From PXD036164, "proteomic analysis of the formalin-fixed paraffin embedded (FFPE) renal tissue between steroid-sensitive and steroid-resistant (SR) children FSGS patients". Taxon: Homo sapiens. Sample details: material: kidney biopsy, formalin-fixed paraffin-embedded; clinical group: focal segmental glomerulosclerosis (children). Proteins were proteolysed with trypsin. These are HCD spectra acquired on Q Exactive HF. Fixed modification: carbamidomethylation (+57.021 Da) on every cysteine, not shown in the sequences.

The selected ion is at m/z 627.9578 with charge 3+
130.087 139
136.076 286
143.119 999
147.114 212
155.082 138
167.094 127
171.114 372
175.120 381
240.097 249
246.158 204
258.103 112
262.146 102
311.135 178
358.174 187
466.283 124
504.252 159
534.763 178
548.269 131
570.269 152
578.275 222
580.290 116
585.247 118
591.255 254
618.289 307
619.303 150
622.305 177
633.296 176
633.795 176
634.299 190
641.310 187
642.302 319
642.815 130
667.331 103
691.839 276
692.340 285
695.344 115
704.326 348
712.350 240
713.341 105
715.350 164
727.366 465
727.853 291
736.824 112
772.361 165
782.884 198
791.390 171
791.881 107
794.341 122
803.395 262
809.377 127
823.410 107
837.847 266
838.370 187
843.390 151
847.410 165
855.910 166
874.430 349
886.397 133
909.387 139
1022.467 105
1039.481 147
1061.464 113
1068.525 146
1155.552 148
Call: K[Methyl]FEEFQTDMAAHEER
Confidence: 0.40
Annotation:
130.087 139 none
136.076 286 none
143.119 999 none
147.114 212 none
155.082 138 none
167.094 127 none
171.114 372 none
175.120 381 y1
240.097 249 none
246.158 204 none
258.103 112 none
262.146 102 none
311.135 178 none
358.174 187 none
466.283 124 none
504.252 159 none
534.763 178 none
548.269 131 b4
570.269 152 y4
578.275 222 none
580.290 116 none
585.247 118 y10-H2O++
591.255 254 none
618.289 307 none
619.303 150 none
622.305 177 none
633.296 176 none
633.795 176 none
634.299 190 none
641.310 187 y5
642.302 319 none
642.815 130 none
667.331 103 none
691.839 276 none
692.340 285 none
695.344 115 b5
704.326 348 none
712.350 240 y6
713.341 105 none
715.350 164 none
727.366 465 none
727.853 291 none
736.824 112 none
772.361 165 none
782.884 198 none
791.390 171 none
791.881 107 none
794.341 122 none
803.395 262 none
809.377 127 none
823.410 107 b6
837.847 266 none
838.370 187 none
843.390 151 y7
847.410 165 none
855.910 166 none
874.430 349 none
886.397 133 none
909.387 139 none
1022.467 105 b8-NH3
1039.481 147 b8
1061.464 113 none
1068.525 146 none
1155.552 148 none